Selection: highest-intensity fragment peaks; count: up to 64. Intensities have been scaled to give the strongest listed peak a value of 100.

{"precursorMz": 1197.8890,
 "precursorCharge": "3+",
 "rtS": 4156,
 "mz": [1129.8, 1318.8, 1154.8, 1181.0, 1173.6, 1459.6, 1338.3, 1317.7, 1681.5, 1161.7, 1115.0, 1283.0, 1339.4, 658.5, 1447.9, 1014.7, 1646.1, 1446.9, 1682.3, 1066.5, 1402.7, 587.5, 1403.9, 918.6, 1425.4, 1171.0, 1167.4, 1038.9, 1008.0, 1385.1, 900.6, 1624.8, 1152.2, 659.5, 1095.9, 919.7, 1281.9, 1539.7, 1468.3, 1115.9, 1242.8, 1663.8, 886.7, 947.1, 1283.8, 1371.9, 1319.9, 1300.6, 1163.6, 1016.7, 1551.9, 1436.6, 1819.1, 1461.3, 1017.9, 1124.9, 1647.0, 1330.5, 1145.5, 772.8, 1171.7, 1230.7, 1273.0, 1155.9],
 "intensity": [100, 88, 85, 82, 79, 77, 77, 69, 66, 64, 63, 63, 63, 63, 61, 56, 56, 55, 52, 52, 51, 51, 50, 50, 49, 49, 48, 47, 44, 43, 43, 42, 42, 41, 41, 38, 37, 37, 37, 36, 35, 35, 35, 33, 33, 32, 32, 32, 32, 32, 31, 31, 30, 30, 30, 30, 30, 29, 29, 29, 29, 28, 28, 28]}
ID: M(+15.99)SDLLQDVNQQLDQTANTLESTDQDIANQIRG at M+1
Confidence in the match: 20%
Next best: M(+15.99)SDLLQDVNQQLDQTAN(+0.98)TLESTDQDIANQIRG, 15%; M(+15.99)SDLLQDVNQQLDQ(+0.98)TANTLESTDQDIANQIRG, 10%; M(+15.99)SDLLQDVNQ(+0.98)QLDQTANTLESTDQDIANQIRG, 10%
Observed mass: 3590.645 Da (M+1 peak)
Fragment matches, taking the likeliest candidate:
  587.5 y5
  658.5 y6
  886.7 y8
  918.6 b8
  1014.7 y9
  1016.7 b18++
  1095.9 y20++
  1129.8 y10
  1152.2 y21++
  1230.7 y11
  1317.7 y12
  1446.9 y13
  1447.9 y13 M+1

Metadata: The sample was obtained from Bacillus subtilis subsp. subtilis str. 168. Sample conditions: strain: 168 trp+; material: cells (intracellular proteins); extract: Lys-C digest; method: LTQ Orbitrap Elite, CID. The method of fragmentation was CID. Fragment masses are of low resolution, good to about 0.5 m/z.